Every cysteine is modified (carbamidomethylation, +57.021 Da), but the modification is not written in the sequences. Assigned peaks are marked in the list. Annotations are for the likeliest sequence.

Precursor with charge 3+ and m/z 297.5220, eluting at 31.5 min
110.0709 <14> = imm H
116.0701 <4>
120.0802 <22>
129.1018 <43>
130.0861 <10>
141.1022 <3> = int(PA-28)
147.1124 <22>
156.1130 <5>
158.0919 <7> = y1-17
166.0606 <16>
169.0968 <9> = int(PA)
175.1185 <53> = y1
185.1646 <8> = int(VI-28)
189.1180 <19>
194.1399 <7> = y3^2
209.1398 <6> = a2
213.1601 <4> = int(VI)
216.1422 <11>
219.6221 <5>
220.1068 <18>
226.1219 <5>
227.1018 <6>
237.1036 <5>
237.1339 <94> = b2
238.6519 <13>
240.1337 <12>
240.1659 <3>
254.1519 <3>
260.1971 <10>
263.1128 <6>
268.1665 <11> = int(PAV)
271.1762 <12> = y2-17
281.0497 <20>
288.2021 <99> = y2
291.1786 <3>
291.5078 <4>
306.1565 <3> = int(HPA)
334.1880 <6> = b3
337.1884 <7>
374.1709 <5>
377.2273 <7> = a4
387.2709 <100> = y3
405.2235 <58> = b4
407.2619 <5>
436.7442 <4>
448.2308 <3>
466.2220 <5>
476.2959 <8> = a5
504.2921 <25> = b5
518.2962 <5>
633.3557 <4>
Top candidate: VHPAVVIR - near certain
Chemical formula: C41H71N13O9 | Calculated monoisotopic mass: 889.5498 Da | Explained intensity: 64% | Cleavages seen: 6 of 7 | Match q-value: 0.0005 | Neutral mass: 889.544 Da | Order not shown by the fragments: V1-H2

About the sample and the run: The sample was taken from Cricetulus griseus. Digestion: trypsin. MS/MS on Orbitrap Eclipse, fragmentation by HCD.